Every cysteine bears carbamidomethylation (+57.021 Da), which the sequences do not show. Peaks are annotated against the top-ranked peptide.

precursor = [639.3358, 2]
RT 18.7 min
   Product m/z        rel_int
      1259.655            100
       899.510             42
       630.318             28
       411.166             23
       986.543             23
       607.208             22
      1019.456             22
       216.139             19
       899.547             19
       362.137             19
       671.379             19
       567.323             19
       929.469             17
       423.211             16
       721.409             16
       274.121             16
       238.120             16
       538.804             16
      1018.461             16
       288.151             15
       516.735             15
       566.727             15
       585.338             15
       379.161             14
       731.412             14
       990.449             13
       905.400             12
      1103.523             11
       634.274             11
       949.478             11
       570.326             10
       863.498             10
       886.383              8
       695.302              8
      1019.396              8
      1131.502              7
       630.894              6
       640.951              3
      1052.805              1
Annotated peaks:
y(6) 731.412
y(8) +PA 899.510
y(9) +S 986.543
b(3) +QYS 379.161
b(6) +PAS 634.274
b(9) +MRP 1018.461
b(2)-H2O 274.121
b(3)-NH3 362.137
precursor-H2O^2+ 630.318
Candidates, best first:
#1 QYSPASMRPIK | 98%
Modifications: none
Calculated mass: 1276.6598 Da
Explained intensity: 27%
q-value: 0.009
Source protein: Uncharacterized protein (CHLRE_07g338050v5, A8JCE9)
Taxon: Chlamydomonas reinhardtii
Order not fixed by the main ion series: Q1-Y2, P4-A5, M7-P9, I10-K11

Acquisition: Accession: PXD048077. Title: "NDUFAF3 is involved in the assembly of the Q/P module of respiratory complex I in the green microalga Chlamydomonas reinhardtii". The analysed material came from Chlamydomonas reinhardtii. Conditions of this sample: material: purified mitochondria; extract: immunoprecipitation eluate. Peptides were produced with trypsin as the protease. Mass spectrometer: Q Exactive.